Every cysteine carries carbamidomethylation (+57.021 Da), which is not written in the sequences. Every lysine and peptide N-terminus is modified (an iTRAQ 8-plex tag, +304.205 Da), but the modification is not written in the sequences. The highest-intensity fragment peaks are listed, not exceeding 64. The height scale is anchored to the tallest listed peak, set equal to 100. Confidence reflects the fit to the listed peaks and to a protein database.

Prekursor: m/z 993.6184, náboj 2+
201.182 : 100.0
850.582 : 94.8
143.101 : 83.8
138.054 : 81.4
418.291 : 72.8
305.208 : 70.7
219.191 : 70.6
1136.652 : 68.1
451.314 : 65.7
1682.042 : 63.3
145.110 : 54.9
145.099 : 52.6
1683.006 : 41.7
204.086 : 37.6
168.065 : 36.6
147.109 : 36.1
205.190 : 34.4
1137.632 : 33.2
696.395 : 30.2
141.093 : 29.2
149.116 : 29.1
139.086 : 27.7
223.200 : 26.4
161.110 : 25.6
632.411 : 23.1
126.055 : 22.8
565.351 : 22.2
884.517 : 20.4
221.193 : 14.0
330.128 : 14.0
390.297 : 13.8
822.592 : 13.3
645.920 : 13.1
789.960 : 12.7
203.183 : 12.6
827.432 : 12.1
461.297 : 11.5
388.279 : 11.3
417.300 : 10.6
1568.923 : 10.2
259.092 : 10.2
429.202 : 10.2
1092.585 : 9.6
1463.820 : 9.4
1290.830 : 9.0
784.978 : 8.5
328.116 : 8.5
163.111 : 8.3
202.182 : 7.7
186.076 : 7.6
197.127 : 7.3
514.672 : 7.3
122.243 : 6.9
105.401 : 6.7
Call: IKPVLMMNK
Certainty: 0.98
Other candidates: n/a
Calculated mass: 1985.2298 Da
Error: -3.8 ppm
Matched intensity: 31%
Bonds covered: 6 of 8
Neutral mass: 1985.222 Da
Fragment annotation: b2 = 850.582 | b1 = 418.291 | tag ion = 305.208 | y7 = 1136.652 | y1 = 451.314 | y3 = 696.395 | y2 = 565.351 | a1 = 390.297 | a2 = 822.592 | b6++ = 645.920 | y4 = 827.432 | y8 = 1568.923 | b6 = 1290.830 | y8++ = 784.978

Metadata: Enzyme: trypsin. Instrument = Q Exactive.